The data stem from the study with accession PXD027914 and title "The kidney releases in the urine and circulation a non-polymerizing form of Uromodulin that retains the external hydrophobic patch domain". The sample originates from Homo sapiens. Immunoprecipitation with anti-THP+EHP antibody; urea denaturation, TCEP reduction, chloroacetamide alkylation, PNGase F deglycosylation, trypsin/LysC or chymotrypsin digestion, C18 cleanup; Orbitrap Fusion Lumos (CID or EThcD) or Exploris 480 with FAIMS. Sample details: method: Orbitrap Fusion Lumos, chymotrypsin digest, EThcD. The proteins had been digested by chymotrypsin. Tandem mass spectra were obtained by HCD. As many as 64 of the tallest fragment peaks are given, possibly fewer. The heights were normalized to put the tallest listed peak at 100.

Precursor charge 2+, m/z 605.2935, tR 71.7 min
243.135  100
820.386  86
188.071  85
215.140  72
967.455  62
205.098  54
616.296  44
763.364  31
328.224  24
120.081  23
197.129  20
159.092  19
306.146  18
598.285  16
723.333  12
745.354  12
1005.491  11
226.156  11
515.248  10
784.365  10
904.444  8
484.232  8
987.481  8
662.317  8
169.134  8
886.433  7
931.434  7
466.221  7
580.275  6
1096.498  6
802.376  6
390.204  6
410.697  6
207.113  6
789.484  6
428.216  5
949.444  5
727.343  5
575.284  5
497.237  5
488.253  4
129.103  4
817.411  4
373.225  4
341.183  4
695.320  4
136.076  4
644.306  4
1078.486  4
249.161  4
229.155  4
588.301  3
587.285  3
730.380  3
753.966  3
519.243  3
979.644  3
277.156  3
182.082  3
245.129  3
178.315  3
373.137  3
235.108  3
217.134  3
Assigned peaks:
ion	m/z
y1	205.098
y2	306.146
y6	723.333
y7	820.386
y7++	410.697
y8	967.455
y8++	484.232
y9	1096.498
b2	243.135
b3	390.204
b6	730.380
b7	817.411
b8	904.444
b9	1005.491
y7-H2O	802.376
y8-H2O	949.444
y9-H2O	1078.486
b8-H2O	886.433
b9-H2O	987.481
a2	215.140
internal FP-CO	217.134
internal PK	226.156
internal FP	245.129
internal PKD	341.183
internal FPK	373.225
internal PKDS	428.216
internal FPKD	488.253
internal PKDSS	515.248
internal PKDSST	616.296
imm F	120.081
imm W	159.092
ID: LEFPKDSSTW (prob. 99%)
Elemental formula: C56H80N12O18 | Monoisotopic mass: 1208.5714 Da | Error: +0.9 ppm | Backbone bonds with an ion: 8 of 9 | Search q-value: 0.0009 | Source protein: Lysosomal alpha-glucosidase (GAA, P10253) | Species: Homo sapiens | Neutral mass: 1208.572 Da | Order not fixed by the main ion series: K5-D6